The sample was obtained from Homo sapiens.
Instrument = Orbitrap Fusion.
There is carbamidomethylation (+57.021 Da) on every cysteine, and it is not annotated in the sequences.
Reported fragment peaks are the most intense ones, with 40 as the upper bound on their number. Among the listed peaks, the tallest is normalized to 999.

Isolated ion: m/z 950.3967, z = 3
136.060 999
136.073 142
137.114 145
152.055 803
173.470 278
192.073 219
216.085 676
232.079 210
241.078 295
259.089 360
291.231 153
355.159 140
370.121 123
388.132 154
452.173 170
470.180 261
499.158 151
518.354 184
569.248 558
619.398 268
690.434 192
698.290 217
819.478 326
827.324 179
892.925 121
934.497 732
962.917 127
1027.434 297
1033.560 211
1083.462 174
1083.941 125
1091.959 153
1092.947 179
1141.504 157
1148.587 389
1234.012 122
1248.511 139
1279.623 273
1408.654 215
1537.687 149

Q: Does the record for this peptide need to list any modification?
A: Yes. Modification(s): phosphorylation on S4, a heavy SILAC label on K24 and a heavy SILAC label on K25.

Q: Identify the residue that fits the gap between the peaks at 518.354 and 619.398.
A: The spacing of 101.044 matches threonine (T), whose residue mass is 101.048.

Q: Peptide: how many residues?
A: It contains 25 residues.

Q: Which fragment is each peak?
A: 291.231: y(2) +K[Label:13C(6)15N(2)]K[Label:13C(6)15N(2)] | 518.354: y(5) +GAV | 619.398: y(6) +T | 690.434: y(7) +A | 819.478: y(8) +E | 934.497: y(9) +D | 1033.560: y(10) +V | 1148.587: y(11) +D | 1279.623: y(12) +M | 1408.654: y(13) +E | 1537.687: y(14) +E | 962.917: y(17)^2 +EEE | 1027.434: y(18)^2 +E | 1091.959: y(19)^2 +E | 1141.504: y(20)^2 +V | 137.114: y(1)-H2O | 1083.462: y(19)-NH3^2 | 355.159: b(4)-H3PO4 | 470.180: b(5)-H3PO4 | 569.248: b(6)-H3PO4 | 698.290: b(7)-H3PO4 | 827.324: b(8)-H3PO4 | 241.078: int(EE-H2O) | 259.089: int(EE) | 370.121: int(EEE-H2O) | 388.132: int(EEE)

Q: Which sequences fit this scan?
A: GDLS[Phospho]DVEEEEEEEMDVDEATGAVK[Label:13C(6)15N(2)]K[Label:13C(6)15N(2)] 99%

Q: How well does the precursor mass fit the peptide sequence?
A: Computed m/z 950.3974, giving -0.7 ppm error.

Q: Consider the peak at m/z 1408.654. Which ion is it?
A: mz=1408.654; ion=y(13); description=the last 13 residues (EMDVDEATGAVKK), charge 1+

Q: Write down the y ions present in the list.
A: y2, y5, y6, y7, y8, y9, y10, y11, y12, y13, y14, y17, y18, y19 and y20.

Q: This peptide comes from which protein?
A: Paired amphipathic helix protein Sin3a (SIN3A, Q96ST3), residues 829 to 853.